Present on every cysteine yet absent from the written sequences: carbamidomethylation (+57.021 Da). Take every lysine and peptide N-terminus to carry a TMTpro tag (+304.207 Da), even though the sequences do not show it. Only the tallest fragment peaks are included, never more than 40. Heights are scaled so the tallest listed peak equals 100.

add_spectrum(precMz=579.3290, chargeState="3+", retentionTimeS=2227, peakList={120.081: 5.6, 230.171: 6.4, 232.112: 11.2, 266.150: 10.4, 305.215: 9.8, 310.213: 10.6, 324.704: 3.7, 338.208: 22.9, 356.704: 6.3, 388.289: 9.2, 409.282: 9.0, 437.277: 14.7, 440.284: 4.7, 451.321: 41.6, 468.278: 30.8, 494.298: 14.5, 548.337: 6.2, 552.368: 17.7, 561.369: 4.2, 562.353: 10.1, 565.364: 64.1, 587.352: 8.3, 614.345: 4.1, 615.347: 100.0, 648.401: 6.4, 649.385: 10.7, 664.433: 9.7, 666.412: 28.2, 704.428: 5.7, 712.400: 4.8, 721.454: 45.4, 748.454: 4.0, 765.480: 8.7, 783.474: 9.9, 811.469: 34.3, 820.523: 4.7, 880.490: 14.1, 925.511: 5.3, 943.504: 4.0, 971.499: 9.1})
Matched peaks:
mz,ion
120.081,immonium F
305.215,cleaved tag
324.704,y3-H2O++
440.284,a1
451.321,y1
468.278,b1
552.368,y2
587.352,a2
615.347,b2
648.401,y3-H2O
649.385,y3-NH3
666.412,y3
712.400,b3
748.454,y4-NH3
765.480,y4
783.474,a4
811.469,b4
925.511,y5
943.504,a5
971.499,b5
Candidate: YFPVCVNTK
Confidence: 99%
PTMs: only the fixed ones | Theoretical neutral mass: 1734.9624 Da | Matched intensity: 55% | Backbone bonds with an ion: 8 of 8 | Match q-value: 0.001 | Residues the ladder does not order: none

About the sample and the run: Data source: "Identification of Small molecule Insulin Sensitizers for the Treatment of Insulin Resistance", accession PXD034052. Material from Mus musculus was analysed. Sample conditions: multiplex: pooled TMTpro-16plex channels of mixed experimental conditions. Proteins were cut into peptides with trypsin. The fragmentation method was HCD, and the measurements were made on Orbitrap Eclipse.